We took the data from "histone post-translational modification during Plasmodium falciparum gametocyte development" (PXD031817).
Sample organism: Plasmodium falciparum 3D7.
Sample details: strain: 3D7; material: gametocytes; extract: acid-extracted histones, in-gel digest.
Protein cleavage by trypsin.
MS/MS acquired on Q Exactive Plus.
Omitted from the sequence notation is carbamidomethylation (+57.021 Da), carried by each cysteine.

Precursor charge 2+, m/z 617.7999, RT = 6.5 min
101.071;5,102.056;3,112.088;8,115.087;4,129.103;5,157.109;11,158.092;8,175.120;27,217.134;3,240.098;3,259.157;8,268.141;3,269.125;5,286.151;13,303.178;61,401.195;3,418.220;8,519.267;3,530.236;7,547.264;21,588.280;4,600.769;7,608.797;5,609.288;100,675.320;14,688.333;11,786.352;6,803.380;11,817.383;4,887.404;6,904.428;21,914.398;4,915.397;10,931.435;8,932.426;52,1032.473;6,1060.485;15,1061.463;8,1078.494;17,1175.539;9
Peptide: RFNEQQEQR - 0.99
Modifications: none; Elemental formula: C50H79N19O18; Monoisotopic mass: 1233.5850 Da; Share of listed intensity explained: 87%; Cleavages seen: 8 of 8
Peak identities:
- 609.288: p-NH3 2+
- 303.178: y2
- 932.426: b7
- 175.120: y1
- 904.428: a7
- 547.264: b4
- 1078.494: y8
- 1060.485: b8
- 675.320: b5
- 286.151: y2-NH3
- 688.333: y5
- 157.109: y1-H2O
- 803.380: b6
- 915.397: b7-NH3
- 931.435: y7
- 158.092: y1-NH3
- 112.088: immonium R-NH3
- 1061.463: y8-NH3
- 418.220: b3
- 530.236: b4-NH3
- 786.352: b6-NH3
- 608.797: p-H2O 2+
- 101.071: immonium Q
- 817.383: y6
- 519.267: a4
- 401.195: b3-NH3
- 102.056: immonium E